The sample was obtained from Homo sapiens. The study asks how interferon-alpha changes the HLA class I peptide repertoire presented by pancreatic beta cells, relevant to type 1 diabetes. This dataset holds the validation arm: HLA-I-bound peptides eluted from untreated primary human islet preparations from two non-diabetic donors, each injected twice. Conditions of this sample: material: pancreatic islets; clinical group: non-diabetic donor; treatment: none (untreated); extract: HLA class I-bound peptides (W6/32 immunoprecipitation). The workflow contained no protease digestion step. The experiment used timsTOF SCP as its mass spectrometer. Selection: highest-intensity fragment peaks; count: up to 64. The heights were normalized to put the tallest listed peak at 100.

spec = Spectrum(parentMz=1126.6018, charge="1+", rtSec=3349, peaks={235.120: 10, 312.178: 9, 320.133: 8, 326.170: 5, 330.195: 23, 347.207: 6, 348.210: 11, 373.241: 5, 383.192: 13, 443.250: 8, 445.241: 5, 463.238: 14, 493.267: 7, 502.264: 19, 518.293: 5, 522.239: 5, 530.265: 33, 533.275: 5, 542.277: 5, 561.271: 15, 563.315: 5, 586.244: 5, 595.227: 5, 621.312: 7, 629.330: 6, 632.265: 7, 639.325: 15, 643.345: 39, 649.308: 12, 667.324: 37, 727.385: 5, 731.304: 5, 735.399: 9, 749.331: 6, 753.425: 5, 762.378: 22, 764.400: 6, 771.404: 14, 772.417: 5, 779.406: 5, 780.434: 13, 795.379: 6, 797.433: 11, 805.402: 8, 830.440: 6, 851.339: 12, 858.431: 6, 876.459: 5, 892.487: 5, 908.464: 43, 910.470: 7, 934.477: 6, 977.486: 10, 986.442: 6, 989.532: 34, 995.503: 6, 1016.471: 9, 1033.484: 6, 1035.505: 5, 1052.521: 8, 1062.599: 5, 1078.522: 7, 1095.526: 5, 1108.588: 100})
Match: HPIDGFLQSL
Confidence: very high
Also possible: -
PTMs: none
Molecular formula: C52H79N13O15
Calculated mass: 1125.5819 Da
Precursor mass error: +11.2 ppm
Intensity explained: 60%
Protein match: Lathosterol oxidase (SC5D, O75845)
Location: 169-178
Organism: Homo sapiens
Peak identities: 235.120 b2, 320.133 DGF internal, 326.170 PID internal, 347.207 y3, 348.210 b3, 383.192 PIDG internal, 463.238 b4, 502.264 b5-H2O, 530.265 PIDGF internal, 639.325 a6, 643.345 PIDGFL internal, 649.308 b6-H2O, 667.324 b6, 762.378 b7-H2O, 779.406 y7, 780.434 b7, 892.487 y8, 908.464 b8, 977.486 b9-H2O, 989.532 y9, 995.503 b9, 1108.588 parent-H2O